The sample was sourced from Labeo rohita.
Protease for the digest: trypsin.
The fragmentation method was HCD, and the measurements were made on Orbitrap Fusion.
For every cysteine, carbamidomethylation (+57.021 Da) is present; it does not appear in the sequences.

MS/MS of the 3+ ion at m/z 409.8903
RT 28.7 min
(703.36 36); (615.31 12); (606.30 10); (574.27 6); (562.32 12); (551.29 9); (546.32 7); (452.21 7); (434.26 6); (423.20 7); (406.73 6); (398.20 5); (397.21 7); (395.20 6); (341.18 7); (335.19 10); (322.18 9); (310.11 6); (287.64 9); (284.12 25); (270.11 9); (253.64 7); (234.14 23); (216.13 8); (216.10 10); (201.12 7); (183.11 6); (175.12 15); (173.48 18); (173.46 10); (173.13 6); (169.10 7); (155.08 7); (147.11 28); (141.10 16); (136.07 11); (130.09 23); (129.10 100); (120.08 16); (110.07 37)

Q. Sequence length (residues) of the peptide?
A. Residue count: 12.

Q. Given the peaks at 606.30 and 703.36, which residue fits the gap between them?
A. The residue matching the gap of 97.06 is proline (P), residue mass 97.05.

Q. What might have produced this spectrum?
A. PADLKPGDVTSK (99%)

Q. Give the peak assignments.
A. 129.10: y1-H2O; 130.09: y1-NH3; 141.10: a2; 147.11: y1; 169.10: b2; 216.13: y2-H2O; 234.14: y2; 270.11: int(PGD); 284.12: b3; 335.19: y3; 397.21: b4; 434.26: y4; 606.30: y6; 703.36: y7

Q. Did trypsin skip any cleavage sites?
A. The peptide contains none.

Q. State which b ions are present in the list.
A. b2, b3 and b4.

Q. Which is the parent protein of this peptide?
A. Caldesmon (H4Q32_021866, A0ABQ8MRS7), residues 572 to 583; number of other genes with the same peptide: 1.

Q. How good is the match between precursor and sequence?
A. The error is -1.3 ppm, given a calculated m/z of 409.8908.